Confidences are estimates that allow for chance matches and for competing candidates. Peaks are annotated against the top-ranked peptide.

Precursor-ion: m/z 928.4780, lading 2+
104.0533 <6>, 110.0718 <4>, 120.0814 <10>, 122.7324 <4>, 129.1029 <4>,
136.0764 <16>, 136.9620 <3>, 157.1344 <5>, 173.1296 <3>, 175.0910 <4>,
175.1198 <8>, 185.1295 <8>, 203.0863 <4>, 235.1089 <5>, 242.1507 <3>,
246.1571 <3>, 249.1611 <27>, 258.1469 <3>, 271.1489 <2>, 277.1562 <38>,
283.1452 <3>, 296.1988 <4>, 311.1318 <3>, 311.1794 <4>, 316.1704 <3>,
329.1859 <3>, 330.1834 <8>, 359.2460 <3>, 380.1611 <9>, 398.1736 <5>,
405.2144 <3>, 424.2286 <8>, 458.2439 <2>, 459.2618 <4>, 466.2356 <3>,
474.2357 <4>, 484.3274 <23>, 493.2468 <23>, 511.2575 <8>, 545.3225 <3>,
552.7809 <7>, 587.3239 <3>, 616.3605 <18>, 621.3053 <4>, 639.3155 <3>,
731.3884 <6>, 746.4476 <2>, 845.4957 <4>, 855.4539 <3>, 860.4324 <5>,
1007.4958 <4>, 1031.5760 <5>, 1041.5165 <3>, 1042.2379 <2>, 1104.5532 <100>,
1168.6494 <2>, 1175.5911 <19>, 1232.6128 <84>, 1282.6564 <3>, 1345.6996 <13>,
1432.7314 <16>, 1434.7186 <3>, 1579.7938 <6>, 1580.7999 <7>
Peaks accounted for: Imm-F at 120.08; Imm-Y at 136.08; internal-LA-28 at 157.13; y1 at 175.12; internal-LA at 185.13; internal-FS at 235.11; internal-IGA at 242.15; y2 at 246.16; a2 at 249.16; internal-SIG at 258.15; b2 at 277.16; internal-SIGA at 329.19; y3 at 359.25; internal-YFS-18 at 380.16; internal-YFS at 398.17; internal-FSIG at 405.21; b3 at 424.23; b4-18 at 493.25; b4 at 511.26; y4 at 545.32; y9^2 at 552.78; y5 at 616.36; y6 at 731.39; y7 at 860.43; y8 at 1007.50; y9 at 1104.55; y10 at 1175.59; y11 at 1232.61; y12 at 1345.70; y13 at 1432.73; y14 at 1579.79; y14 13C at 1580.80
Sequence: IYFSIGAPFEDAWLAR
How sure: 99%
PTMs: none
Theoretical neutral mass: 1854.9305 Da
Error: +5.9 ppm
Explained intensity: 78%
Bonds covered: 14 of 15
Protein's organism: Nitratidesulfovibrio vulgaris
Observed mass: 1854.941 Da
Order taken from the database: I1-Y2

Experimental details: Organisms in this study: Nitratidesulfovibrio vulgaris str. Hildenborough and Methanococcus maripaludis S2. The digest was prepared with trypsin. MS/MS on Orbitrap Exploris 480, fragmentation by HCD.